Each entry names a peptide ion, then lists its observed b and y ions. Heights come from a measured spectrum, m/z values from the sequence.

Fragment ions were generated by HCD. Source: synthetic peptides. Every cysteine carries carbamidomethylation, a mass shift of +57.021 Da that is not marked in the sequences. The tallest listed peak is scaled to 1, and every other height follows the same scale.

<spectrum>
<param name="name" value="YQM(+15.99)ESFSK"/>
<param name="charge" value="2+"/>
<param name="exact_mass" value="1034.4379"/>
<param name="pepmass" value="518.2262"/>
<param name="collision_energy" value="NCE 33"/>
<mz_values>744.323 147.113 234.145 468.245 597.288 292.129 381.213 872.382 436.695 439.165</mz_values>
<intensity_values>1.00 0.67 0.59 0.54 0.48 0.45 0.31 0.25 0.12 0.07</intensity_values>
<annotation>"y6" "y1" "y2" "y4" "y5" "b2" "y3" "y7" "y7²⁺" "b3"</annotation>
</spectrum>

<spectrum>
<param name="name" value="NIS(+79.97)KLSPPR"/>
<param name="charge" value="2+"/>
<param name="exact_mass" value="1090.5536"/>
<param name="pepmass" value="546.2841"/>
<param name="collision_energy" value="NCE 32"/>
<mz_values>456.257 569.341 369.224 697.436 175.119 864.434 228.134 349.221 432.721 272.172 395.133 523.228 636.312 723.344</mz_values>
<intensity_values>1.00 0.95 0.59 0.35 0.17 0.11 0.09 0.08 0.08 0.07 0.05 0.03 0.02 0.02</intensity_values>
<annotation>"y4" "y5" "y3" "y6" "y1" "y7" "b2" "y6²⁺" "y7²⁺" "y2" "b3" "b4" "b5" "b6"</annotation>
</spectrum>

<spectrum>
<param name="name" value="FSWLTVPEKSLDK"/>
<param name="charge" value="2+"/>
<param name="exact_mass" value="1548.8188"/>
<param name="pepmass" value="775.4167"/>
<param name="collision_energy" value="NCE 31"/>
<mz_values>816.446 1016.562 421.187 915.515 1129.646 658.366 462.256 590.351 262.140 701.882 147.113 235.108 534.271 565.327 635.319 1315.726 408.727 375.224 719.393 734.387 1403.721 508.785</mz_values>
<intensity_values>1.00 0.52 0.22 0.22 0.20 0.14 0.10 0.09 0.07 0.07 0.06 0.06 0.05 0.05 0.04 0.04 0.03 0.02 0.02 0.02 0.02 0.01</intensity_values>
<annotation>"y7" "y9" "b3" "y8" "y10" "y11²⁺" "y4" "y5" "y2" "y12²⁺" "y1" "b2" "b4" "y10²⁺" "b5" "y11" "y7²⁺" "y3" "y6" "b6" "b12" "y9²⁺"</annotation>
</spectrum>

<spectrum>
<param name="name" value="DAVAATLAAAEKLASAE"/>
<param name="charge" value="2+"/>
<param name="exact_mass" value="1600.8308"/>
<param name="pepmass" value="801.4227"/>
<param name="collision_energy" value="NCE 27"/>
<mz_values>960.500 889.463 818.425 219.098 306.130 148.060 286.140 713.383 1296.716 747.388 357.177 556.801 428.214 784.420 1174.631 529.262 618.346 1073.584 642.346 855.457 1225.679 613.343 648.862 187.071 377.167 984.500 1245.668 1316.706 692.378 1383.748 490.251 1112.595 727.896 708.391</mz_values>
<intensity_values>1.00 0.83 0.67 0.58 0.53 0.51 0.51 0.48 0.46 0.44 0.41 0.40 0.37 0.36 0.33 0.32 0.31 0.29 0.28 0.24 0.24 0.23 0.19 0.18 0.17 0.16 0.16 0.12 0.11 0.11 0.10 0.10 0.02 0.01</intensity_values>
<annotation>"y10" "y9" "y8" "y2" "y3" "y1" "b3" "b8" "b14" "y7" "b4" "b12²⁺" "b5" "b9" "y12" "b6" "y6" "y11" "b7" "b10" "b13" "b13²⁺" "b14²⁺" "b2" "y4" "b11" "y13" "y14" "b15²⁺" "b15" "y5" "b12" "b16²⁺" "y15²⁺"</annotation>
</spectrum>

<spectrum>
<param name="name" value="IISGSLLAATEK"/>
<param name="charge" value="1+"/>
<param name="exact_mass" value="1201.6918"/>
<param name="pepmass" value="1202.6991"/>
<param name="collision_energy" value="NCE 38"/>
<mz_values>458.261 227.175 448.240 519.277 377.203 571.345 147.113 314.207 276.155 371.229 632.361 684.429</mz_values>
<intensity_values>1.00 0.62 0.43 0.41 0.40 0.34 0.28 0.26 0.17 0.14 0.14 0.08</intensity_values>
<annotation>"b5" "b2" "y4" "y5" "y3" "b6" "y1" "b3" "y2" "b4" "y6" "b7"</annotation>
</spectrum>

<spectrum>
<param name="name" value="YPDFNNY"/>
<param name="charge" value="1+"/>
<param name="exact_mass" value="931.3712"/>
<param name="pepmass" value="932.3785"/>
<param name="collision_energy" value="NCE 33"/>
<mz_values>376.150 769.315 637.262 523.219 751.305 261.123 296.124 410.167 182.081 557.235</mz_values>
<intensity_values>1.00 0.42 0.40 0.31 0.26 0.23 0.17 0.08 0.05 0.05</intensity_values>
<annotation>"b3" "y6" "b5" "b4" "b6" "b2" "y2" "y3" "y1" "y4"</annotation>
</spectrum>

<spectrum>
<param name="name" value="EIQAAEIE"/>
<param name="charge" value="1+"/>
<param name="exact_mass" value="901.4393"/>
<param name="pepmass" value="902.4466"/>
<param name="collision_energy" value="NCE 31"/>
<mz_values>371.193 442.230 642.309 513.267 261.145 243.134 148.060</mz_values>
<intensity_values>1.00 0.68 0.67 0.66 0.24 0.18 0.09</intensity_values>
<annotation>"b3" "b4" "b6" "b5" "y2" "b2" "y1"</annotation>
</spectrum>